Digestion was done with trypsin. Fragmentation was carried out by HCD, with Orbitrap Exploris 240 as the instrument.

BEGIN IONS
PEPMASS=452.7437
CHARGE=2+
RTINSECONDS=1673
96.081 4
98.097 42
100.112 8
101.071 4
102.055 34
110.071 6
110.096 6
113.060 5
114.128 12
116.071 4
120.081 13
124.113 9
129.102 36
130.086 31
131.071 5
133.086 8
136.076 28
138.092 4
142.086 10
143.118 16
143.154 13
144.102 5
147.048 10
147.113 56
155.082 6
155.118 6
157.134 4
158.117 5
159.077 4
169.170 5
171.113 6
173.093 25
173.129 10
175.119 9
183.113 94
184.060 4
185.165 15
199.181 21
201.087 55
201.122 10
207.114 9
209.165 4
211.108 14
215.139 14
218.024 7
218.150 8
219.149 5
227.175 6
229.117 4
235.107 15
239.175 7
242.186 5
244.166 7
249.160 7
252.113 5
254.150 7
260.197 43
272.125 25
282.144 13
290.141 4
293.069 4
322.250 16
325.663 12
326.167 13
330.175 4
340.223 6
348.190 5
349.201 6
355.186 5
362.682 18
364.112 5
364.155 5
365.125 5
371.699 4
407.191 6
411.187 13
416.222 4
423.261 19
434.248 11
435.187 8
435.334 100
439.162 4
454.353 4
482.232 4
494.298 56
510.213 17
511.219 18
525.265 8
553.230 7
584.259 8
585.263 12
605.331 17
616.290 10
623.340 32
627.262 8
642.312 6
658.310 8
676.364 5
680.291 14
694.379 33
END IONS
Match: (-17.03)-QVAEAYLK (confidence 0.99)
Elemental formula: C42H65N9O13; Monoisotopic mass: 903.4702 Da; Intensity explained: 41%; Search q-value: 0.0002; Observed mass: 903.473 Da; Residues the ladder does not order: Q1-V2
Interpreted peaks: imm Q = 101.07, imm E = 102.06, y1-H2O = 129.10, y1-NH3 = 130.09, imm Y = 136.08, y1 = 147.11, a2 = 183.11, b2 = 211.11, y2-H2O = 242.19, a3 = 254.15, y2 = 260.20, AEA internal = 272.13, b3 = 282.14, AYL internal = 348.19, b4 = 411.19, y3 = 423.26, AEAY internal = 435.19, y4 = 494.30, y5-H2O = 605.33, y5 = 623.34, y6-H2O = 676.36, y6 = 694.38